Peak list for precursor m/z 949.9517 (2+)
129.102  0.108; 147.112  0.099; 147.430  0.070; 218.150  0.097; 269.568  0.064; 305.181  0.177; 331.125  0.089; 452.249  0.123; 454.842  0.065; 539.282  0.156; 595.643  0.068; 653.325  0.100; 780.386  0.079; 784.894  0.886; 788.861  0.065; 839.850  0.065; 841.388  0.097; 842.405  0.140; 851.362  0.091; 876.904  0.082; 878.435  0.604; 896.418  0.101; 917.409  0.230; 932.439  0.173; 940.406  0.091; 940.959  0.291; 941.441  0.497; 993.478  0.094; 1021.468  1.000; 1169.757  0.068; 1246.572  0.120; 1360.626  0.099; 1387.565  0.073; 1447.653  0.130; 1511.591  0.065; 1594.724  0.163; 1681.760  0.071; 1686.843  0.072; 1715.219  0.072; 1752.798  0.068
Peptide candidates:
#1 SQDYGGRSVAPQNSFSAK	99%
Modifications: none | Calculated mass: 1897.8919 Da | Precursor mass error: -1.6 ppm | Intensity explained: 76%
Ions assigned:
m/z 129.102: y(1)-H2O
m/z 147.112: y(1)
m/z 218.150: y(2)
m/z 305.181: y(3)
m/z 331.125: b(3)
m/z 452.249: y(4)
m/z 539.282: y(5)
m/z 653.325: y(6)
m/z 784.894: y(15) 2+
m/z 788.861: b(15)-H2O 2+
m/z 841.388: b(16) 2+
m/z 842.405: y(16) 2+
m/z 851.362: b(8)
m/z 876.904: b(17) 2+
m/z 878.435: y(8)
m/z 941.441: prec-NH3 2+
m/z 993.478: a(10)
m/z 1021.468: b(10)
m/z 1246.572: b(12)
m/z 1360.626: b(13)
m/z 1447.653: b(14)
m/z 1594.724: b(15)
m/z 1681.760: b(16)
m/z 1752.798: b(17)

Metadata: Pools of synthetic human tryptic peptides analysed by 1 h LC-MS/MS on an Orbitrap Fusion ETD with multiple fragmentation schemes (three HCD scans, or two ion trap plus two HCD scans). Ions fragmented via HCD. No biological sample was used; the peptides were synthesised.